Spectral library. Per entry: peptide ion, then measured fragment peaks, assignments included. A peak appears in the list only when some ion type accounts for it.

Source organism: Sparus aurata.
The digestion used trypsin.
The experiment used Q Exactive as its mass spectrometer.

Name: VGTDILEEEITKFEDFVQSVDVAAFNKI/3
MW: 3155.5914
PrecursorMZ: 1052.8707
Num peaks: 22
230.149 335 a3
243.144 594 NK internal
260.197 660 y2
373.170 565 b4
374.240 292 y3
387.185 584 GTDI internal
430.191 417 QSVD internal
458.260 564 a5
486.252 370 b5
521.308 688 y4
592.345 797 y5
663.380 778 y6
762.451 414 y7
877.479 666 y8
976.546 447 y9
986.464 658 b9
1046.562 405 y10-NH3
1063.578 999 y10
1174.612 706 y11-NH3
1191.633 763 y11
1437.770 326 y13
1828.933 360 y16
Confidence in the match: almost certain, 99%